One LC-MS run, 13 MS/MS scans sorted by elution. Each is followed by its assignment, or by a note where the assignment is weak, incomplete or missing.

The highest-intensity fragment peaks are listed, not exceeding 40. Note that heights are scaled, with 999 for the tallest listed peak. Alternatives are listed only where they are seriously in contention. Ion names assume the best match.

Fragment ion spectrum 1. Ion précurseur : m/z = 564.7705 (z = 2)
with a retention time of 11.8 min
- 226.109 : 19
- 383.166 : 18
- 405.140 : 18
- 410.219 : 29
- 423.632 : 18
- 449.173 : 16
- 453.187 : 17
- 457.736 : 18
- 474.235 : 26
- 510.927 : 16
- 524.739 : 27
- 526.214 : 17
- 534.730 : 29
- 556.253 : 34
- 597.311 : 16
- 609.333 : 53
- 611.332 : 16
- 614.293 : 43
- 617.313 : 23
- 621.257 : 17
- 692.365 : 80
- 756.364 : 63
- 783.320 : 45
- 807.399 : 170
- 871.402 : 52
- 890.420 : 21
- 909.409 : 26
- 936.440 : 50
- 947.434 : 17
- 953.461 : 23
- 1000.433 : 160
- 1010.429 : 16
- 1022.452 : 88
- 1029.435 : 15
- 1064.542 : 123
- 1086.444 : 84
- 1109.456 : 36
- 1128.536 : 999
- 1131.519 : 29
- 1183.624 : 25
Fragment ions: 609.333 [y5]; 756.364 [y6]; 871.402 [y7]; 1000.433 [y8]; 621.257 [b5]; 692.365 [y6-CH4SO]; 807.399 [y7-CH4SO]; 936.440 [y8-CH4SO]; 890.420 [b8-CH4SO]; 556.253 [precursor-NH3^2+]; 1128.536 [precursor]
Best candidate: KEDM[+15.9949]TYAVR
Match confidence: 90%
Competing matches: none close
Intensity explained: 65%
Backbone bonds with an ion: 5 of 8
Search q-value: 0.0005
From protein: Serine/arginine-rich splicing factor 1 (SRSF1, Q07955)
Organism: Homo sapiens
Stretches of unproven order: Y6-R9

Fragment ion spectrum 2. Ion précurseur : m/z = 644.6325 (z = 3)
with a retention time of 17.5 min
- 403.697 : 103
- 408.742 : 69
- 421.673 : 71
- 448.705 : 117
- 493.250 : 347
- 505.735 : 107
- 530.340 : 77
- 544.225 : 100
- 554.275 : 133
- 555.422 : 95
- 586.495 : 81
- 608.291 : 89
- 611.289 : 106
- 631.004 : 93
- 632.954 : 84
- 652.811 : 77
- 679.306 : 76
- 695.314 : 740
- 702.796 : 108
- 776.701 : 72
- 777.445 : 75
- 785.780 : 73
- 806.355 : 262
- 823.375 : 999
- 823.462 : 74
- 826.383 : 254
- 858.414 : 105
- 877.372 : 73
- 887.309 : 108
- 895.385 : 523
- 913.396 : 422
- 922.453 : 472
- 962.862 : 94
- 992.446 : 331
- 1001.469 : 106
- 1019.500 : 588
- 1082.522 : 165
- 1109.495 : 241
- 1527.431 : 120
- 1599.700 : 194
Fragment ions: 608.291 [y6]; 695.314 [y7]; 823.375 [y8]; 922.453 [y9]; 1019.500 [y10]; 858.414 [y17^2+]; 611.289 [b6]; 826.383 [b8]; 913.396 [b9]; 505.735 [b10^2+]; 806.355 [y8-NH3]; 652.811 [y13-NH3^2+]; 895.385 [b9-H2O]; 992.446 [b10-H2O]
Best candidate: DTASHVQSSPVQSDSSTAK
Match confidence: 90%
Competing matches: none close
Intensity explained: 63%
Backbone bonds with an ion: 8 of 18
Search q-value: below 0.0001
From protein: Filaggrin (FLG, P20930)
Organism: Homo sapiens
Stretches of unproven order: D1-T2, A3-V6, Q7-S8, D14-K19

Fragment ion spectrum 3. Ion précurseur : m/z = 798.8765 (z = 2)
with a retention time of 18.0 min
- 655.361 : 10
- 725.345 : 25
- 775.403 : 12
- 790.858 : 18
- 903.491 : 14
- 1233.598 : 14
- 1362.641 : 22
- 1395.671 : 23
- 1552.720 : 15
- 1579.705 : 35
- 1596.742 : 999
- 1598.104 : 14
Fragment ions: 775.403 [y7]; 903.491 [y8]; 1233.598 [y11]; 1362.641 [y12]; 725.345 [y13^2+]; 1596.742 [precursor]
Best candidate: FSEENSKTDQNLGK
Match confidence: 90%
Competing matches: none close
Intensity explained: 90%
Backbone bonds with an ion: 5 of 13
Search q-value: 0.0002
From protein: Serine protease inhibitor Kazal-type 5 (SPINK5, Q9NQ38)
Organism: Homo sapiens
Stretches of unproven order: E4-S6, T8-K14

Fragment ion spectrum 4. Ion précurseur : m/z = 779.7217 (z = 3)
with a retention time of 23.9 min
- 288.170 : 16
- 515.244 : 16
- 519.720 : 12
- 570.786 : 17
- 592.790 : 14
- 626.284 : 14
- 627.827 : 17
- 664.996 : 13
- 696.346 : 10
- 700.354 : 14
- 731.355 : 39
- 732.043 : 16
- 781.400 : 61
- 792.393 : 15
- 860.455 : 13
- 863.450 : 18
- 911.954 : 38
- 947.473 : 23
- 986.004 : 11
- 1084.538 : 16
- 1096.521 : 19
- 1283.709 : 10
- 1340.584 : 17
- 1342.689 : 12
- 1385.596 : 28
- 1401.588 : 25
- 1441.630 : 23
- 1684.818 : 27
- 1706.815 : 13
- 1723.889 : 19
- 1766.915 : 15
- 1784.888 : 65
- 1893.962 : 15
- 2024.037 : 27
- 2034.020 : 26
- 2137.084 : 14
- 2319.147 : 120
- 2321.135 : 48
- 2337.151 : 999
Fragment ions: 860.455 [y8]; 627.827 [y12^2+]; 696.346 [y13^2+]; 911.954 [y17^2+]; 1893.962 [y18]; 947.473 [y18^2+]; 2137.084 [y20]; 515.244 [b5]; 592.790 [b11^2+]; 1706.815 [y16-NH3]; 2337.151 [precursor]
Best candidate: EADKAVQGFHTGVHQAGKEAEK
Match confidence: 90%
Competing matches: none close
Intensity explained: 61%
Backbone bonds with an ion: 7 of 21
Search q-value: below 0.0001
From protein: Suprabasin (SBSN, Q6UWP8)
Organism: Homo sapiens
Stretches of unproven order: E1-A2, D3-K4, V6-F9, G12-H14, Q15-K22

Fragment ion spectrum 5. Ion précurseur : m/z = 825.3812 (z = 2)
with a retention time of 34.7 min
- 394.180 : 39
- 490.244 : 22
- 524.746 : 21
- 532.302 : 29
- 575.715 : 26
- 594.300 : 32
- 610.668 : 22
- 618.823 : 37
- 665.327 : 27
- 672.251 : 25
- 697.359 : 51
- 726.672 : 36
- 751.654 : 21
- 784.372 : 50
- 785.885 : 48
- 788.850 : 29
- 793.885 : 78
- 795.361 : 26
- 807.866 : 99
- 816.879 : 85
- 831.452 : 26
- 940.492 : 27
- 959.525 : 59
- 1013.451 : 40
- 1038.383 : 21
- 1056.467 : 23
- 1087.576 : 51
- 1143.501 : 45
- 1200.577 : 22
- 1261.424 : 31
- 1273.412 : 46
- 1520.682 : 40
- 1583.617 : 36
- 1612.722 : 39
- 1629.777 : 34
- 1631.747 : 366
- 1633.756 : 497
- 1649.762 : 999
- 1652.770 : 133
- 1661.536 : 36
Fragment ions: 1056.467 [y8]; 1143.501 [y9]; 394.180 [b3]; 594.300 [b5]; 490.244 [b4-NH3]; 816.879 [precursor-NH3^2+]; 1649.762 [precursor]
Best candidate: QQHLSSLQDYM[+15.9949]QR
Match confidence: 90%
Competing matches: none close
Intensity explained: 37%
Backbone bonds with an ion: 3 of 12
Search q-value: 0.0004
From protein: Periplakin (PPL, O60437)
Organism: Homo sapiens
Stretches of unproven order: Q1-H3, S6-R13

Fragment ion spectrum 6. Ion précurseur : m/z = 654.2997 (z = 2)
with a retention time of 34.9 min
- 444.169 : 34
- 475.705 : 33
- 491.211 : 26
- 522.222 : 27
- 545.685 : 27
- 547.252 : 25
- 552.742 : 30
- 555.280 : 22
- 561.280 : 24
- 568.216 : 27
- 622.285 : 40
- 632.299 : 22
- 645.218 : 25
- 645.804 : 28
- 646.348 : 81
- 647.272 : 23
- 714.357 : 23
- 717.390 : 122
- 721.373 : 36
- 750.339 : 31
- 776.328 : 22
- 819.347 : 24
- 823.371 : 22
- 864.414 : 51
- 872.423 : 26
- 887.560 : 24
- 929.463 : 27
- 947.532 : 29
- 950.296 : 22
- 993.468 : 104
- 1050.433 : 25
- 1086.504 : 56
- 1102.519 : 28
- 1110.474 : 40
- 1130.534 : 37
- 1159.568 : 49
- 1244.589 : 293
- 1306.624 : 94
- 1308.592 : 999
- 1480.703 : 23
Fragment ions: 646.348 [y6]; 717.390 [y7]; 864.414 [y8]; 993.468 [y9]; 444.169 [b4]; 929.463 [y9-CH4SO]; 552.742 [y10-NH3^2+]; 645.218 [b6-NH3]
Best candidate: DAQEM[+15.9949]ADSLGVR
Match confidence: 90%
Competing matches: none close
Intensity explained: 18%
Backbone bonds with an ion: 4 of 11
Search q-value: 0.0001
From protein: Eukaryotic translation initiation factor 5B (EIF5B, O60841)
Organism: Homo sapiens
Stretches of unproven order: D1-Q3, D7-R12

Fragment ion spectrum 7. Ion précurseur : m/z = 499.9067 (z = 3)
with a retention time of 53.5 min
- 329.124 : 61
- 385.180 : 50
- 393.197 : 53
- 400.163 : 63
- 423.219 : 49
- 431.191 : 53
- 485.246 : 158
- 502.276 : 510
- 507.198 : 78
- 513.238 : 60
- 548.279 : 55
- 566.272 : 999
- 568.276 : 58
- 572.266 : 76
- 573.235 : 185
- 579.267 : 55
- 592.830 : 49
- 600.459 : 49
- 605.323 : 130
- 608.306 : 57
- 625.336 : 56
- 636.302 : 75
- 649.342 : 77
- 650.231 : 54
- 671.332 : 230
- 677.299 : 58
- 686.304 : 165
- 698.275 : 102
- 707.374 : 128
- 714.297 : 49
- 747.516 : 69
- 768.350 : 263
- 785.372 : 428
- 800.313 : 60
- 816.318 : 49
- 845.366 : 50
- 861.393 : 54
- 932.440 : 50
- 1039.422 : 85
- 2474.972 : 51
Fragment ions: 566.272 [y4]; 671.332 [b6]; 785.372 [b7]; 932.440 [b8]; 502.276 [y4-CH4SO]; 649.342 [y5-CH4SO]; 1039.422 [y8-NH3]; 768.350 [b7-NH3]
Best candidate: VKDVNDNFPM[+15.9949]FR
Match confidence: 90%
Competing matches: none close
Intensity explained: 53%
Backbone bonds with an ion: 3 of 11
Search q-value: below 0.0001
From protein: Desmoglein-3 (DSG3, P32926)
Organism: Homo sapiens
Stretches of unproven order: V1-D6, P9-R12

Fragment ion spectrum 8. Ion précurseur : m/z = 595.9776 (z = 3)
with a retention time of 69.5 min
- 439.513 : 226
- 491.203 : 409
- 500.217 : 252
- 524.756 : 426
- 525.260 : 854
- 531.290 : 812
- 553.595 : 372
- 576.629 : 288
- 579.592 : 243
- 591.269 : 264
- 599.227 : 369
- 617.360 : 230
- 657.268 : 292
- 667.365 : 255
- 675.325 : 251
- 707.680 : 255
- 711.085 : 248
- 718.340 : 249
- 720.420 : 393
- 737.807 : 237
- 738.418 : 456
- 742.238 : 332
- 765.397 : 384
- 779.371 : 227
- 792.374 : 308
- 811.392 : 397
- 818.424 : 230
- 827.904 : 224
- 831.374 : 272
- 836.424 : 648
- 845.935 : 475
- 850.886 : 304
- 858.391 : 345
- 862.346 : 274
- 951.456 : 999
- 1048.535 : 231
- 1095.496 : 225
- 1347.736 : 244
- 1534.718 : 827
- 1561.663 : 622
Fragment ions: 531.290 [y4]; 765.397 [y6]; 836.424 [y7]; 951.456 [y8]; 524.756 [y9^2+]; 667.365 [b7]; 738.418 [b8]; 818.424 [y7-H2O]; 811.392 [b16-H2O^2+]
Best candidate: EVVKGPGAPDASFPTWK
Match confidence: 90%
Competing matches: none close
Intensity explained: 31%
Backbone bonds with an ion: 6 of 16
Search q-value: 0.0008
From protein: Beta/gamma crystallin domain-containing protein 2 (CRYBG2, Q8N1P7)
Organism: Homo sapiens
Stretches of unproven order: E1-G7, S12-F13, P14-K17

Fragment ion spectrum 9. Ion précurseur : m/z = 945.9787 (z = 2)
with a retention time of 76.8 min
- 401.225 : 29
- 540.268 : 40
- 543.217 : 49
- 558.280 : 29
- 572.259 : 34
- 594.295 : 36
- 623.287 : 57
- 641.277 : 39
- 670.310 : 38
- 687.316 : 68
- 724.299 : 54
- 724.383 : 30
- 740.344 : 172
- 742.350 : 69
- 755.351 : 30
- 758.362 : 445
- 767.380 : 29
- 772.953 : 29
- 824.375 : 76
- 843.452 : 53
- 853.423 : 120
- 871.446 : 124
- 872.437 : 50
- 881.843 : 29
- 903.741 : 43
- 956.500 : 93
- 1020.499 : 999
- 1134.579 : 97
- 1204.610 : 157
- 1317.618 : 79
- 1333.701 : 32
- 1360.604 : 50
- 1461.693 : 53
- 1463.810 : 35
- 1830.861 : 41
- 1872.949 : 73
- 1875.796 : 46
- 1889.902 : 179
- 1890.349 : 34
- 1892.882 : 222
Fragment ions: 824.375 [y8]; 1020.499 [y10]; 1204.610 [y12]; 558.280 [b5]; 687.316 [b6]; 758.362 [b7]; 871.446 [b8]; 956.500 [y10-CH4SO]; 594.295 [y12-NH3^2+]; 540.268 [b5-H2O]; 740.344 [b7-H2O]; 853.423 [b8-H2O]
Best candidate: SVELEEALPVTTAEGM[+15.9949]AK
Match confidence: 90%
Competing matches: none close
Intensity explained: 60%
Backbone bonds with an ion: 5 of 17
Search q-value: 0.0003
From protein: Histone H1.10 (H1-10, Q92522)
Organism: Homo sapiens
Stretches of unproven order: S1-E5, P9-V10, T11-K18

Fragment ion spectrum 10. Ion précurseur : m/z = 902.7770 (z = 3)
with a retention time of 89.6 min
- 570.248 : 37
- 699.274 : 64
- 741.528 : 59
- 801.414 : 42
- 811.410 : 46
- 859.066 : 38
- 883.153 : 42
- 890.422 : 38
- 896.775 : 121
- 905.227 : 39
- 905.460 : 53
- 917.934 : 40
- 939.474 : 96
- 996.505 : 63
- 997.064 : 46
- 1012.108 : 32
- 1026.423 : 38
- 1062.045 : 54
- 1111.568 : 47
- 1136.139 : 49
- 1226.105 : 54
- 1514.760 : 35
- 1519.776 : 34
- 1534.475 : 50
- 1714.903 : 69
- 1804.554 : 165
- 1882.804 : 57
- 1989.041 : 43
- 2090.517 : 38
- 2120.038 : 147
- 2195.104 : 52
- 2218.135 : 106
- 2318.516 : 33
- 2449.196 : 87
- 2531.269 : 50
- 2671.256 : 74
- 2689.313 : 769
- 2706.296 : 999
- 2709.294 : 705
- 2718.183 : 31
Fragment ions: 1714.903 [y14]; 939.474 [y15^2+]; 2120.038 [y17]; 2449.196 [y20]; 570.248 [b5-NH3]; 699.274 [b6-NH3]; 896.775 [precursor-H2O^3+]
Best candidate: QETEVELYNEFPEPIKLDKNDR
Match confidence: 60%
Competing matches: none close

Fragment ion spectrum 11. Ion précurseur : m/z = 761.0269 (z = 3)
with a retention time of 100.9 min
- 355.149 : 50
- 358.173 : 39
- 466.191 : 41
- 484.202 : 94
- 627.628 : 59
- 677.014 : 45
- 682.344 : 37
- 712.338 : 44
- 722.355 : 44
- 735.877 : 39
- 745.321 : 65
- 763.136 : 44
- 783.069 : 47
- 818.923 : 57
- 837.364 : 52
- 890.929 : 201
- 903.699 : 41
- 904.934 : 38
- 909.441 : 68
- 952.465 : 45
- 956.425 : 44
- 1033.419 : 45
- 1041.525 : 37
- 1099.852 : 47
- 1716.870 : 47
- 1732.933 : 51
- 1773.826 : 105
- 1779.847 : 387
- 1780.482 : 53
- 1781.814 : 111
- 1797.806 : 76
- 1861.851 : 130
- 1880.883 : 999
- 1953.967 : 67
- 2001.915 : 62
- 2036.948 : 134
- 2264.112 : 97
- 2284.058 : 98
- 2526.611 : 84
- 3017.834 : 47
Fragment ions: 837.364 [y7]; 1779.847 [y14]; 1880.883 [y15]; 2036.948 [y17]; 484.202 [b5-H2O]
Best candidate: EDGVTPYM[+15.9949]IFFKDGLEM[+15.9949]EK
Match confidence: 60%
Competing matches: none close

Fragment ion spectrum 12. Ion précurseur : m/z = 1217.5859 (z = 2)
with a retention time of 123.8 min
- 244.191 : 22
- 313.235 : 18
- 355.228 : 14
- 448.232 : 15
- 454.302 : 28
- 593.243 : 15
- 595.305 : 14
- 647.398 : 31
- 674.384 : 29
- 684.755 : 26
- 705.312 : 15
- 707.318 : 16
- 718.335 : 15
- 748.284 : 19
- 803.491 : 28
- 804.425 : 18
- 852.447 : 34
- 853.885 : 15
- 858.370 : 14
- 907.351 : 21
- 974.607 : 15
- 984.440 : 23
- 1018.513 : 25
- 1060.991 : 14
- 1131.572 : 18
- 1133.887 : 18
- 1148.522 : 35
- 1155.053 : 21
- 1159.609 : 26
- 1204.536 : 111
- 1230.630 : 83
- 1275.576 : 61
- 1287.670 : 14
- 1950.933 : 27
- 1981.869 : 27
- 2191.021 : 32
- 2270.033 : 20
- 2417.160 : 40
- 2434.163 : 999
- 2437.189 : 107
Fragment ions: 448.232 [y4]; 595.305 [y5]; 984.440 [y8]; 1204.536 [y10]; 1275.576 [y11]; 454.302 [b5]; 674.384 [b7]; 1159.609 [b11]; 1230.630 [b12]; 1287.670 [b13]; 2270.033 [b21-H2O]; 2434.163 [precursor]
Best candidate: GALVLGYEGWLAGYQM[+15.9949]NFETAK
Match confidence: 90%
Competing matches: none close
Intensity explained: 67%
Backbone bonds with an ion: 8 of 21
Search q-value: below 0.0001
From protein: Non-selective voltage-gated ion channel VDAC1 (VDAC1, P21796)
Organism: Homo sapiens
Stretches of unproven order: G1-L5, G6-Y7, E8-L11, Q15-N17, E19-K22

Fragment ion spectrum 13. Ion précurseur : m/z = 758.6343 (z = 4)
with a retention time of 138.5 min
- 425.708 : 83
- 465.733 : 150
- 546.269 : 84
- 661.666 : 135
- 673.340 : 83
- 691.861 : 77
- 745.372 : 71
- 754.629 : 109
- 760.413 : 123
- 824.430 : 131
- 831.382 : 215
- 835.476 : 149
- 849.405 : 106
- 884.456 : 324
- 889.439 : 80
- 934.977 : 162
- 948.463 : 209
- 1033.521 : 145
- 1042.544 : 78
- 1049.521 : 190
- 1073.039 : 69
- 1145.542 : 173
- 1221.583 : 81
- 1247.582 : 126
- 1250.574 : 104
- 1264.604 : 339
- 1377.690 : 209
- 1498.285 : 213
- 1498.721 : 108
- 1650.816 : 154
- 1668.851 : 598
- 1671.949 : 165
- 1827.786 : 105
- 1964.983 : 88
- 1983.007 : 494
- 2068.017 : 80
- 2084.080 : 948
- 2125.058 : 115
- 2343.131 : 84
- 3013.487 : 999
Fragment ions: 760.413 [y7]; 691.861 [y13^2+]; 1668.851 [y16]; 884.456 [y17^2+]; 934.977 [y18^2+]; 1983.007 [y19]; 661.666 [y19^3+]; 2084.080 [y20]; 1042.544 [y20^2+]; 849.405 [b7]; 948.463 [b8]; 1049.521 [b9]; 1264.604 [b11]; 1650.816 [y16-H2O]; 1964.983 [y19-H2O]; 1033.521 [y20-H2O^2+]; 831.382 [b7-H2O]; 465.733 [b8-H2O^2+]; 1145.542 [b10-H2O]; 1247.582 [b11-NH3]; 673.340 [b12-H2O^2+]; 2125.058 [b20-H2O]
Best candidate: M[+15.9949]KEITETVTNTVTNAITHAAESLDKLGQ
Match confidence: 90%
Competing matches: none close
Intensity explained: 63%
Backbone bonds with an ion: 8 of 27
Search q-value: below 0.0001
From protein: Protein FAM25A (FAM25A, B3EWG3)
Organism: Homo sapiens
Stretches of unproven order: M1-T7, T13-A15, I16-E21, S22-Q28

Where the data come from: This sample is of Homo sapiens origin. The study examines protein persulfidation and total proteome changes in esophageal epithelium across healthy squamous, reflux-exposed (GERD) and metaplastic (Barrett's esophagus) tissue from patients. Experimental models altering hydrogen sulfide levels are also used. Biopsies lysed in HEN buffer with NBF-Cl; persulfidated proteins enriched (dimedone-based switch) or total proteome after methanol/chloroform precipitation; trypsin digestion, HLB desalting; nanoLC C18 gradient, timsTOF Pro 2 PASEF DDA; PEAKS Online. Experimental condition: material: esophageal biopsy. The enzyme used for digestion was trypsin. Measurements were performed with timsTOF Pro 2 as the instrument.